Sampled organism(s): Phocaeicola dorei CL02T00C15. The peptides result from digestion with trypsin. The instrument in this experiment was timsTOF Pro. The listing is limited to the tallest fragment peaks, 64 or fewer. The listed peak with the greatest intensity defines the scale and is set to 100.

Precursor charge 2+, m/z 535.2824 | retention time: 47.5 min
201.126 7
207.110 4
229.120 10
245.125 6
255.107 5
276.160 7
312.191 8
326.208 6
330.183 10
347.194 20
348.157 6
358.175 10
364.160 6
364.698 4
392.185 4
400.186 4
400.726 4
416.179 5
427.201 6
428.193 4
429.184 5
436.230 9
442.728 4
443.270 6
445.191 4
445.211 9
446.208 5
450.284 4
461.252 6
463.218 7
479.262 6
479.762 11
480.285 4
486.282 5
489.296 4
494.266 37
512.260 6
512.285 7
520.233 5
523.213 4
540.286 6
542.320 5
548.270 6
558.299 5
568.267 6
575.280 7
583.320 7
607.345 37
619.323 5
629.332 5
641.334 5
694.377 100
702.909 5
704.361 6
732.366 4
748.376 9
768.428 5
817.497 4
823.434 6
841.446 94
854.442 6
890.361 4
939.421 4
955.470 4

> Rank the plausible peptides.
- EVFSLFAEK, probability 99%

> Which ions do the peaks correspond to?
y2 (276.160), y3 (347.194), y4 (494.266), y5 (607.345), y6 (694.377), y7 (841.446), b2 (229.120), b4 (463.218), y7-18 (823.434), b3-18 (358.175), b4-18 (445.211), b5-18 (558.299), a2 (201.126), int(FAE) (348.157)

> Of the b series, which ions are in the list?
b2 and b4.

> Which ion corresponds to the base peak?
m/z 694.377 is labelled y6, which refers to the last 6 residues (SLFAEK), charge 1+.